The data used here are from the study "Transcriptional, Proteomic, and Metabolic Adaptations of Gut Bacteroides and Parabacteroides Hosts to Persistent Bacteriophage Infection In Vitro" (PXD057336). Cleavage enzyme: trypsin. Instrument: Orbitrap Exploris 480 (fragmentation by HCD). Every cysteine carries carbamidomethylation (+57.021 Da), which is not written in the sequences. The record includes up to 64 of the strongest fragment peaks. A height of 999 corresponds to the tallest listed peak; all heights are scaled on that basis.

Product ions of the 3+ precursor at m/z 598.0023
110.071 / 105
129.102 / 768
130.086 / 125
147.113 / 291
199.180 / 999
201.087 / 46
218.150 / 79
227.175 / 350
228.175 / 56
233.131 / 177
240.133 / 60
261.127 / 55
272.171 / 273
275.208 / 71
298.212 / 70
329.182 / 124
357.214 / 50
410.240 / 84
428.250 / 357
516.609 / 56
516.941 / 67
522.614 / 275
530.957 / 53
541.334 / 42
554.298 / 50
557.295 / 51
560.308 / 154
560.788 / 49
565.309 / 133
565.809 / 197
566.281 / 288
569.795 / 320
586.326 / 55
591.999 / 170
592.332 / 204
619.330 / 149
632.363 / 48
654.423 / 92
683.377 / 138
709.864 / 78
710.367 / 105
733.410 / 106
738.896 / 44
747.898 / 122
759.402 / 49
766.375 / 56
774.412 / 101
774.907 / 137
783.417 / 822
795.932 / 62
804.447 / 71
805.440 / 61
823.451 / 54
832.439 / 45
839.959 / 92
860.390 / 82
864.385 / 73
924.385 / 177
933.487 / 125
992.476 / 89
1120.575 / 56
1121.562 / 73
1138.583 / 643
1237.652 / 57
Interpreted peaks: immonium H at 110.071, y1-H2O at 129.102, y1-NH3 at 130.086, y1 at 147.113, a2 at 199.180, internal AE at 201.087, b2 at 227.175, y2 at 275.208, b3 at 298.212, internal AEK at 329.182, internal EKV at 357.214, internal AEKV at 428.250, y14+++ at 522.614, y15+++ at 560.308, y10-H2O++ at 560.788, y10++ at 569.795, precursor-H2O+++ at 591.999, precursor-NH3+++ at 592.332, y11++ at 619.330, y5 at 632.363, b6 at 654.423, y12++ at 683.377, b13++ at 709.864, b13++ M+1 at 710.367, y6 at 733.410, y13-H2O++ at 738.896, y13++ at 747.898, b14++ at 759.402, y14-H2O++ at 774.412, y14-NH3++ at 774.907, y14++ at 783.417, b15++ at 823.451, y15++ at 839.959, y10-H2O at 1120.575, y10-NH3 at 1121.562, y10 at 1138.583, y11 at 1237.652
Top hit: LIAEKVPGNHTEEVKK
Certainty: probable, 90%
Alternative assignments: IIAEKVPGNHTEEVKK (outside chance, 10%)
Modified residues: none | Chemical formula: C79H134N22O25 | Monoisotopic mass: 1790.9890 Da | Precursor error: -2.2 ppm | Backbone bonds with an ion: 11 of 15